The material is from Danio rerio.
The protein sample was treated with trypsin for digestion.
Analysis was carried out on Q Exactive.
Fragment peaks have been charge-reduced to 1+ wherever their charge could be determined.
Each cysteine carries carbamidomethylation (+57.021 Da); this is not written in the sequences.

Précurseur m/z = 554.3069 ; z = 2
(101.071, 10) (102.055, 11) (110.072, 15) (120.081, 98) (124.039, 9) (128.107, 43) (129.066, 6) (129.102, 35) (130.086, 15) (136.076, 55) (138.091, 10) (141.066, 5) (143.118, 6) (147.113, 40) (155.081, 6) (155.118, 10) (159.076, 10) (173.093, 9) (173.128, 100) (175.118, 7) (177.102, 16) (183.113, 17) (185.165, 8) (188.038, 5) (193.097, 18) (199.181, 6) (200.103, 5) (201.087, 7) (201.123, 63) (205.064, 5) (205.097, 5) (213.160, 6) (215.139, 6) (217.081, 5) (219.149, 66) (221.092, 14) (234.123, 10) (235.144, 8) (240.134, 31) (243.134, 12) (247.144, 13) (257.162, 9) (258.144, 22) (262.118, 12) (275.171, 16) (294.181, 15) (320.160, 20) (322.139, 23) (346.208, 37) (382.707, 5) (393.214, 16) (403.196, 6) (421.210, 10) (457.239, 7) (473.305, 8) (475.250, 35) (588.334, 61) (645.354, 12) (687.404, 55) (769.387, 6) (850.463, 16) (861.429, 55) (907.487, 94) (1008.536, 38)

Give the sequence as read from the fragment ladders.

The neutral mass is 1106.599 Da for the 2+ precursor at m/z 554.3069.

y fragments, read from the C-terminus, starting with one water and one proton (19.018):
y1 147.113: +128.095 = K
y2 275.171: +128.058 = Q
y3 346.208: +71.037 = A
y4 475.250: +129.042 = E
y5 588.334: +113.084 = L/I
y6 687.404: +99.070 = V
y7 850.463: +163.059 = Y
y8 907.487: +57.024 = G
y9 1008.536: +101.049 = T
What remains between the final y ion and the whole peptide (MH+)? 99.07 = V

The b series is read from the N-terminus and starts from a proton (1.007):
b2 201.123: +200.116 = a gap (could be L/I + S, or T + V, in either order)
b3 258.144: +57.021 = G
b4 421.210: +163.066 = Y

This spectrum was matched to VTGYVIEAQK, which has a computed mass of 1106.597 Da. Telling L from I takes more than these masses.

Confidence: 0.99
Assigned peaks:
- immonium Q, 101.07
- immonium E, 102.06
- y1-H2O, 129.10
- y1-NH3, 130.09
- immonium Y, 136.08
- TG-H2O internal, 141.07
- y1, 147.11
- TG internal, 159.08
- EA-CO internal, 173.09
- a2, 173.13
- b2-H2O, 183.11
- VI-CO internal, 185.17
- GY-CO internal, 193.10
- AQ internal, 200.10
- EA internal, 201.09
- b2, 201.12
- VI internal, 213.16
- IE-CO internal, 215.14
- GY internal, 221.09
- b3-H2O, 240.13
- IE internal, 243.13
- y2-H2O, 257.16
- b3, 258.14
- y2, 275.17
- GYV internal, 320.16
- TGY internal, 322.14
- y3, 346.21
- a4, 393.21
- b4-H2O, 403.20
- b4, 421.21
- y4-H2O, 457.24
- y4, 475.25
- y5, 588.33
- y6, 687.40
- y7, 850.46
- y8, 907.49
- y9, 1008.54